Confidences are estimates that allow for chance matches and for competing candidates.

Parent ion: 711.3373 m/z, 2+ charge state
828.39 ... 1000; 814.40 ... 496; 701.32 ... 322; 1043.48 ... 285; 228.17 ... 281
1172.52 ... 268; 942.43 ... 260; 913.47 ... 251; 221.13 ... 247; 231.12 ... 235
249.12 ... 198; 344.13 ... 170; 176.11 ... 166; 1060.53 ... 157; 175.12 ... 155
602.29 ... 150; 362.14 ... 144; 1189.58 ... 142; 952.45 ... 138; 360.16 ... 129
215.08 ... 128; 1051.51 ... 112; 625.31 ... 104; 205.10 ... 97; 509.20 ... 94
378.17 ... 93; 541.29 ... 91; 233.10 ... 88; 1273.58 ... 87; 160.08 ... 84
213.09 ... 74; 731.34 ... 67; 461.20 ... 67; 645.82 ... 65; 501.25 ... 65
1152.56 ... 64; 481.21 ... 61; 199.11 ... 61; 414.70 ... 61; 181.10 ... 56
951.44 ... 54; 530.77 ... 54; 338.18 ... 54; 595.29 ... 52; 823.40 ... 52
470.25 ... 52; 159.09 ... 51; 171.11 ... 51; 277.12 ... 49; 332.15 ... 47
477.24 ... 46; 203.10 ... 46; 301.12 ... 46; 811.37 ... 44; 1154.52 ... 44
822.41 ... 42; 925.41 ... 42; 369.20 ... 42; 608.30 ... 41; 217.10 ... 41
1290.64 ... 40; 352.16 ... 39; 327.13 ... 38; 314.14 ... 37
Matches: {"MTEFVLC[Carbamidomethyl]ATH[Carbamidomethyl]R": "90%"}
Modifications: carbamidomethylation on C7 and carbamidomethylation on H10 | Chemical formula: C60H96N18O18S2 | Mass error: +0.6 ppm | Share of listed intensity explained: 38% | Bond coverage: 10 of 10 | Observed mass: 1420.660 Da
Ions assigned:
175.12  y1
205.10  a2
215.08  b2-H2O
233.10  b2
344.13  b3-H2O
360.16  internal TEF-H2O
362.14  b3
369.20  y2
378.17  internal TEF
470.25  y3
477.24  internal TEFV
481.21  a4
509.20  b4
530.77  y8²⁺
541.29  y4
595.29  y9²⁺
645.82  y10²⁺
701.32  y5
814.40  y6
913.47  y7
1060.53  y8
1189.58  y9
1290.64  y10

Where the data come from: The sample material stems from Equus caballus. Experimental condition: material: spermatozoa (semen pellet). Proteins were proteolysed with trypsin. Acquired on Q Exactive HF with HCD.